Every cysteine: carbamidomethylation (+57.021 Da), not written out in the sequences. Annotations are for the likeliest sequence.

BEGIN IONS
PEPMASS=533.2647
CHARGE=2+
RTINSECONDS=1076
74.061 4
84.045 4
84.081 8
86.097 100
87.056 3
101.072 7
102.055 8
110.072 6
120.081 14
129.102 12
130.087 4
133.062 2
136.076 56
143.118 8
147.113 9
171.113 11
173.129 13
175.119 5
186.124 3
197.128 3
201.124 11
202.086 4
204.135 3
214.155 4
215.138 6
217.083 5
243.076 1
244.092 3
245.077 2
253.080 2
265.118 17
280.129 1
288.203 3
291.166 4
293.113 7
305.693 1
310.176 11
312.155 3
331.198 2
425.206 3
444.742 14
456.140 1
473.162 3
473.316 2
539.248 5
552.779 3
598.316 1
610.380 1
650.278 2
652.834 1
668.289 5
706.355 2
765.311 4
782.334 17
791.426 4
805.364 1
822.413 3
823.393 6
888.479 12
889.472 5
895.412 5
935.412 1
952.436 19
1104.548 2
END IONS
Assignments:
| m/z | ion |
|---|---|
| 147.113 | y1 |
| 310.176 | y2 |
| 425.206 | y3 |
| 539.248 | y4 |
| 668.289 | y5 |
| 782.334 | y6 |
| 895.412 | y7 |
| 952.436 | y8 |
| 171.113 | b2 |
| 129.102 | y1-H2O |
| 130.087 | y1-NH3 |
| 650.278 | y5-H2O |
| 765.311 | y6-NH3 |
| 935.412 | y8-NH3 |
| 143.118 | a2 |
| 244.092 | internal-NE |
| 473.162 | internal-NEND |
| 84.045 | E-H2O immonium |
| 84.081 | K-NH3 immonium |
| 86.097 | L/I immonium |
| 87.056 | N immonium |
| 102.055 | E immonium |
| 136.076 | Y immonium |
Rank 1: LGLNENDYK [secure]
PTMs: none | Bonds covered: 8 of 8 | Residues the ladder does not order: none

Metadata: The origin of the sample is Homo sapiens. Sample details: run type: fraction series; strain: MHCC97H; material: cells; health: hepatocellular carcinoma; method: Q Exactive, data-dependent LC-MS/MS; fraction: fraction 21. Tandem mass spectra were obtained by HCD.